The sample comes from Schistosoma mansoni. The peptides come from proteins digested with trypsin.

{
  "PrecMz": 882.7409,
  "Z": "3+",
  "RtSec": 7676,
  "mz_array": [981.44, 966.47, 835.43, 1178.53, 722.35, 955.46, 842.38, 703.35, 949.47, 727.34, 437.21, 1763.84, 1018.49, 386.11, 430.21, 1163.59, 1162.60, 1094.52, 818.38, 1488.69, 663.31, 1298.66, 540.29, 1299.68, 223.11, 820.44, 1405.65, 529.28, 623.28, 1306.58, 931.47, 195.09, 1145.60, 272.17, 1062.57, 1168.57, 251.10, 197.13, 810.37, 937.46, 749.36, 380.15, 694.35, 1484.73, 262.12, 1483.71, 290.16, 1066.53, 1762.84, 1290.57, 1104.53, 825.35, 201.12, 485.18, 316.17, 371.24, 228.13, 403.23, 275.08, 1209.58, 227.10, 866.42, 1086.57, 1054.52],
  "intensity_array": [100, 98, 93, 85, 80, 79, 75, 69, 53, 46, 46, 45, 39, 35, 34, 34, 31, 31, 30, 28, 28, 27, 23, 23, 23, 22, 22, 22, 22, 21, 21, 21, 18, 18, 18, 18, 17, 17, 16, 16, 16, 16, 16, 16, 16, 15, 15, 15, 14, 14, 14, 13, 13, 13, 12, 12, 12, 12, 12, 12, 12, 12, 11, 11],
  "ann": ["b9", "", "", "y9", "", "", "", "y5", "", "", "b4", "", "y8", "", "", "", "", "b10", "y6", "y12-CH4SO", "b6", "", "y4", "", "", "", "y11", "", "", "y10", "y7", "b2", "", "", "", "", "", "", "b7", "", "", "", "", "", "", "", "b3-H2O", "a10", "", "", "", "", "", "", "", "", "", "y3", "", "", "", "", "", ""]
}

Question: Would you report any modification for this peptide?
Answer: Yes. Present: oxidation on M11 and carbamidomethylation on C14.

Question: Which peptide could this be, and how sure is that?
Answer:
* HGLEPEFNGIM(ox)VQC(cam)SLDYHLDR - 99%

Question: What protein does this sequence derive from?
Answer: Lysosome-associated membrane glycoprotein 5 (G4VSF3), residues 179 to 200.